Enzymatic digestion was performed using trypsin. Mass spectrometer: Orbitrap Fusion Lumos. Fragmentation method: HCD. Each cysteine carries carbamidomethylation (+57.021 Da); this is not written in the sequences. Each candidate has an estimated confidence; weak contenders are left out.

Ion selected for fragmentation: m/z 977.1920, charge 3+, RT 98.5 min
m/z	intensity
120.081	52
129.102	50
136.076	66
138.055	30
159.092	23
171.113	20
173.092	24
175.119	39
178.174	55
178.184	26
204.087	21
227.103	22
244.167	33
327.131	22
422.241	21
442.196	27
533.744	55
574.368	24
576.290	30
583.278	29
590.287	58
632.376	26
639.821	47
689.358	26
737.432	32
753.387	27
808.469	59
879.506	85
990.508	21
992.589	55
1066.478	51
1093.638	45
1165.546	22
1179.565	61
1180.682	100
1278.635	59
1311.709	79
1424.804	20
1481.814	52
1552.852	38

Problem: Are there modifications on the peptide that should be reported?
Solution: Nope.

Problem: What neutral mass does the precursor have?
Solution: 2928.554 Da, the result of (m/z minus 1.00728) times 3.

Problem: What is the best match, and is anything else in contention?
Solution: LPETGTHDSAGLVVAGLMSTLAAYGLTKR
Estimated probability: 99%

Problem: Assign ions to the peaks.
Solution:
y1 175.119
y5 574.368
y6 737.432
y7 808.469
y8 879.506
y9 992.589
y10 1093.638
y12 1311.709
y13 1424.804
y14 1481.814
y15 1552.852
b11 1066.478
b11++ 533.744
b12 1179.565
b12++ 590.287
b13 1278.635
b13++ 639.821
b14++ 689.358
b16++ 753.387
int(GL) 171.113
int(PE) 227.103
Y immonium 136.076

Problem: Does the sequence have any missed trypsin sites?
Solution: Yes, 1; the enzyme did not cut after K28.

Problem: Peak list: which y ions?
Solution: y1, y5, y6, y7, y8, y9, y10, y12, y13, y14 and y15.